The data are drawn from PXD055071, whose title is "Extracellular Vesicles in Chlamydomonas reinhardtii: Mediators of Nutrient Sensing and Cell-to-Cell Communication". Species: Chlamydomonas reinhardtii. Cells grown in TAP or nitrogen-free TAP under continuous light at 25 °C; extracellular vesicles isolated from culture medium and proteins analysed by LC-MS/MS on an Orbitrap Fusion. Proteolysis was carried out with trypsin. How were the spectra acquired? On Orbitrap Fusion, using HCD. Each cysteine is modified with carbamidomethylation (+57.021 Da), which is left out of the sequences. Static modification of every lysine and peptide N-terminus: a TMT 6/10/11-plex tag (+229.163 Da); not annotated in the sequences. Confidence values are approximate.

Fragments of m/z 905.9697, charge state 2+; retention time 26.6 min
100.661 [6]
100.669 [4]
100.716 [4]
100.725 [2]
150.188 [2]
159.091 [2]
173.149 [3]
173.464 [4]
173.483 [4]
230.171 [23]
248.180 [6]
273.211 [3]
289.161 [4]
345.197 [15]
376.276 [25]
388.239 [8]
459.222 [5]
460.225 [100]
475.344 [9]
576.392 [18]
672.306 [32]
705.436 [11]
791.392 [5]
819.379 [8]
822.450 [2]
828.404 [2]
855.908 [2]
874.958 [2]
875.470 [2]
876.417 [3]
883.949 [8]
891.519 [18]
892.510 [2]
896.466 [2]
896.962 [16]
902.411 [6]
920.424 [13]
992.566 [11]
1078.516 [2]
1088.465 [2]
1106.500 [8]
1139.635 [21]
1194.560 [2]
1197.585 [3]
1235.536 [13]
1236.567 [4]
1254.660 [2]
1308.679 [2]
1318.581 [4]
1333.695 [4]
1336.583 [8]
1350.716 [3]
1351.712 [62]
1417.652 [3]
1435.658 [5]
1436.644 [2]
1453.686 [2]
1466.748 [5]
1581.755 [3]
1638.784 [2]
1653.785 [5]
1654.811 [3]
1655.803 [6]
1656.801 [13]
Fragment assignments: 376.28 (y(1) +K), 475.34 (y(2) +V), 576.39 (y(3) +T), 705.44 (y(4) +E), 891.52 (y(5) +W), 992.57 (y(6) +T), 1139.64 (y(7) +F), 1254.66 (y(8) +D), 1351.71 (y(9) +P), 1466.75 (y(10) +D), 345.20 (b(1) +D), 460.23 (b(2) +D), 672.31 (b(4) +PD), 819.38 (b(5) +F), 920.42 (b(6) +T), 1106.50 (b(7) +W), 1235.54 (b(8) +E), 1336.58 (b(9) +T), 1435.66 (b(10) +V), 1333.70 (y(9)-H2O), 902.41 (b(6)-H2O), 1318.58 (b(9)-H2O), 1417.65 (b(10)-H2O), 896.96 (precursor-H2O++), 159.09 (W immonium), 230.17 (tag ion)
Top hit: DDPDFTWETVK
Confidence in the match: 0.99
Close rivals: none
Mods: only the fixed ones | Formula: C77[13C]8H125N15[15N]2O26 | Calculated monoisotopic mass: 1809.9191 Da | Precursor mass error: +3.2 ppm | Intensity explained: 76% | Backbone bonds with an ion: 10 of 10 | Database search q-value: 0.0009 | Observed mass: 1809.925 Da